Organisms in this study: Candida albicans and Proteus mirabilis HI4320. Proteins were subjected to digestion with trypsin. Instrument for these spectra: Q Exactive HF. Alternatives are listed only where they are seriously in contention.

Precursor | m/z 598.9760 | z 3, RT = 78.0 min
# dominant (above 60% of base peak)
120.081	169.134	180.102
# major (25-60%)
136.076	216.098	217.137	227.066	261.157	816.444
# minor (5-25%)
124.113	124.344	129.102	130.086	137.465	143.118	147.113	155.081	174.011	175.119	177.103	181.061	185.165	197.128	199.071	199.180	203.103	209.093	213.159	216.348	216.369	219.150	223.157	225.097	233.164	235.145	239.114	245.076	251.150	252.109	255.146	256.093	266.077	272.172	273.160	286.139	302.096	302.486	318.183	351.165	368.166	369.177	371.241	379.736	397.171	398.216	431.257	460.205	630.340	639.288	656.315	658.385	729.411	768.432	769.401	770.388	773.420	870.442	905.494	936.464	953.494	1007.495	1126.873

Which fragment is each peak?
y1	147.11
y2	261.16
y3	398.22
y6	656.32
y7	769.40
y8	870.44
y9	1007.50
b2	245.08
b3	302.10
y1-H2O	129.10
y1-NH3	130.09
y6-NH3	639.29
b2-H2O	227.07
b4-H2O	397.17
int. DGL	286.14
int. GLF	318.18
immonium F	120.08

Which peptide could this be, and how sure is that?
{"EDGLFLLHTIGSNHNK": "confident, 99%"}
Probably co-isolated: LM(+15.99)SQFGYHSVMQVPR (3+, m/z 599.29): y1 175.12, y2 272.17, y3 371.24, y5 630.34, y6 729.41, y7 816.44, y8 953.49